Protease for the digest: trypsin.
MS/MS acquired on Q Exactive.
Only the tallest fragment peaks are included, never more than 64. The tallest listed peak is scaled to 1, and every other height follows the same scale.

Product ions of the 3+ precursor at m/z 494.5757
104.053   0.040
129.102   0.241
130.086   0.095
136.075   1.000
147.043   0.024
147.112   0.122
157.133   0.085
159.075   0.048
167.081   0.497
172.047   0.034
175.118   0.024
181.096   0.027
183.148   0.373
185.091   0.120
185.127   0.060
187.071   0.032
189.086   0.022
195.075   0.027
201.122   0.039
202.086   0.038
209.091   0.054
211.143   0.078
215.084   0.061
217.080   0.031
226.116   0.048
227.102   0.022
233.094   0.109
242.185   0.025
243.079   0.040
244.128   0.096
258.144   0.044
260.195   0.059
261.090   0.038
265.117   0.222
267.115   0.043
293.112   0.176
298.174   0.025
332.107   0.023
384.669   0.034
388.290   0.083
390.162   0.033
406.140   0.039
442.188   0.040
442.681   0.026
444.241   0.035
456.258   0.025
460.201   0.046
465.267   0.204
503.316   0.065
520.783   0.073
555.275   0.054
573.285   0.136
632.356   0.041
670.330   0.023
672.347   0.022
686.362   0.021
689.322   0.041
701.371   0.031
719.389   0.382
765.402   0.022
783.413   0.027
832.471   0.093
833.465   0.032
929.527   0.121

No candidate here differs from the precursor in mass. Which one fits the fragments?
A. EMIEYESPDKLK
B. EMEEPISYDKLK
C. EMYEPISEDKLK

Choose C, EMYEPISEDKLK.

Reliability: 0.99
Annotation: 147.112 (y1), 260.195 (y2), 388.290 (y3), 503.316 (y4), 632.356 (y5), 719.389 (y6), 832.471 (y7), 929.527 (y8), 465.267 (y8++), 261.090 (b2), 129.102 (y1-H2O), 130.086 (y1-NH3), 242.185 (y2-H2O), 456.258 (y8-H2O++), 520.783 (y9-H2O++), 243.079 (b2-H2O), 406.140 (b3-H2O), 233.094 (a2), 183.148 (internal-PI-CO), 189.086 (internal-SE-CO), 201.122 (internal-IS), 209.091 (internal-EP-H2O), 211.143 (internal-PI), 217.080 (internal-SE), 227.102 (internal-EP), 244.128 (internal-DK), 265.117 (internal-YE-CO), 293.112 (internal-YE), 298.174 (internal-PIS), 332.107 (internal-SED), 390.162 (internal-YEP), 460.201 (internal-SEDK), 104.053 (M immonium), 136.075 (Y immonium)